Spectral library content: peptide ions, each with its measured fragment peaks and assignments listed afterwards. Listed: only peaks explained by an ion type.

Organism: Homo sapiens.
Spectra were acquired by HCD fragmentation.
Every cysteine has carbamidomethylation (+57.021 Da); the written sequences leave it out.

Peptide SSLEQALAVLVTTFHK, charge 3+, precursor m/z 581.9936
845.49;100 y7
732.40;97 y6
633.34;76 y5
1015.59;70 y9
944.56;59 y8
147.08;58 a2
270.15;42 b3-H2O
120.08;41 imm F
102.06;41 imm E
284.17;38 y2
311.13;36 internal EQA-H2O
175.07;36 b2
110.07;28 imm H
1128.67;26 y10
243.13;24 internal LE
532.29;22 y4
185.13;22 internal AL
240.10;21 internal EQ-H2O
200.10;21 internal QA
266.16;19 y2-H2O
329.15;18 internal EQA
157.13;18 internal AL-CO
431.24;18 y3
215.14;17 internal LE-CO
800.42;16 b8
147.11;16 y1
258.11;16 internal EQ
616.29;15 b6
101.07;15 imm Q
371.19;14 internal LEQ
Match probability: 99%

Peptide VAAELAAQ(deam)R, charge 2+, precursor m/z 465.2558
759.40;100 y7
143.12;59 a2
559.32;57 y5
171.11;54 b2
830.44;49 y8
446.24;45 y4
688.36;31 y6
175.12;29 y1
201.09;17 internal AE
375.20;13 y3
242.15;11 b3
173.09;9 internal AE-CO
215.14;9 internal EL-CO
143.08;9 internal AA
670.35;7 y6-H2O
272.12;7 internal AAE
385.21;5 internal AAEL
358.17;5 y3-NH3
102.06;5 imm E
243.13;5 internal EL
371.19;5 b4
314.17;5 internal AEL
115.09;3 internal AA-CO
304.16;3 y2
287.13;3 y2-NH3
429.21;2 y4-NH3
Match probability: 99%

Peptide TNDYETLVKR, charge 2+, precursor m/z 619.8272
745.46;100 y6
908.53;90 y7
1023.56;81 y8
569.30;81 y9^2+
1137.60;80 y9
616.42;78 y5
175.12;51 y1
454.77;42 y7^2+
303.22;41 y2
402.29;38 y3
515.37;36 y4
331.13;33 b3
512.28;33 y8^2+
560.79;27 y9-NH3^2+
136.08;26 imm Y
611.31;25 p-NH3^2+
1238.65;25 p
610.82;22 p-H2O^2+
Match probability: 99%

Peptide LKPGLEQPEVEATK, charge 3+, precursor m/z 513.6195
129.10;100 y1-H2O
773.40;72 y7
387.21;43 y7^2+
649.84;34 y12^2+ iso1
649.34;34 y12^2+
525.26;25 internal PGLEQ
242.19;24 b2
397.21;16 internal PGLE
155.08;15 internal PG
448.24;14 y4
547.31;14 y5
227.10;6 internal PE
268.17;6 internal PGL
319.20;6 y3
147.11;6 y1
676.35;5 y6
1030.50;5 y9
378.20;4 y7-H2O^2+
258.11;4 internal EQ
199.11;3 internal PE-CO
Match probability: 99%

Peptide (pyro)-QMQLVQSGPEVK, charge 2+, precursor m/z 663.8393
371.14;100 b3
101.07;19 imm Q
616.33;18 y6
727.36;18 y7-NH3
243.08;15 b2
227.10;13 internal PE
843.46;12 y8
484.22;12 b4
529.30;11 y5
246.18;11 y2
744.39;10 y7
129.10;10 y1-H2O
284.12;9 internal GPE
472.28;9 y4
147.11;8 y1
341.22;8 internal QLV
726.38;7 y7-H2O
215.08;6 a2
130.09;6 y1-NH3
343.14;5 a3
456.23;5 a4
326.17;5 internal PEV
260.11;4 internal MQ
199.11;4 internal PE-CO
956.54;4 y9
Match probability: 99%